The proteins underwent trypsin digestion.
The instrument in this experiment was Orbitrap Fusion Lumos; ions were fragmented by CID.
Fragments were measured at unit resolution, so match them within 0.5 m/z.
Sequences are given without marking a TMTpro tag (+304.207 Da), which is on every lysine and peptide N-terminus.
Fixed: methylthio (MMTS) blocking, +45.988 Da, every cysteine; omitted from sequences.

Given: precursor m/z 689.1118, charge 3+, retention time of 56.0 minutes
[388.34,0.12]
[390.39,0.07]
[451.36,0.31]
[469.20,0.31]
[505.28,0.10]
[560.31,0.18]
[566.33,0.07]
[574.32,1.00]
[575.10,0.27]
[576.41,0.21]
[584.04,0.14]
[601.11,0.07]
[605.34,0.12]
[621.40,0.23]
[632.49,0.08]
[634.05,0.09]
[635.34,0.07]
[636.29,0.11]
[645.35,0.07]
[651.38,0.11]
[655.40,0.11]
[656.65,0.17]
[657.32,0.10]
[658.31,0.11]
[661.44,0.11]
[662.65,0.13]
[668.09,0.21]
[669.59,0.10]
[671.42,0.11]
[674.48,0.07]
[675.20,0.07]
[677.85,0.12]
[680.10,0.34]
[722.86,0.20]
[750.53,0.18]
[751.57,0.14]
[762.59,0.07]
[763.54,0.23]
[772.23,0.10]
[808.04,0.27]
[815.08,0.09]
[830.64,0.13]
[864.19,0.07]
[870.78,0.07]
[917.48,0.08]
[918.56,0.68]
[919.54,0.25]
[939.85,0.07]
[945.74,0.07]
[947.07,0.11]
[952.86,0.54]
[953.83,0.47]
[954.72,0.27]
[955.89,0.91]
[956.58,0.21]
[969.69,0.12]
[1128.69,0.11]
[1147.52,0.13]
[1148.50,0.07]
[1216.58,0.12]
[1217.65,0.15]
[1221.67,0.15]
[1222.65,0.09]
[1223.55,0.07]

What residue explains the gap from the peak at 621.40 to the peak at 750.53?
The gap amounts to 129.13; the matching residue is glutamate (E) at residue mass 129.04.

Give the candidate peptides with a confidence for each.
TVKPIPAEGIK - 0.99

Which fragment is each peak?
  451.36 y1
  469.20 b3²⁺
  505.28 b2
  574.32 b5²⁺
  621.40 y3
  658.31 b7²⁺
  722.86 b8²⁺
  750.53 y4
  808.04 b10²⁺
  830.64 y10²⁺
  918.56 y6
  919.54 y6 13C
  1128.69 y8

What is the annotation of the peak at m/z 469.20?
At m/z 469.20: b3²⁺, corresponding to the first 3 residues (TVK), charge 2+.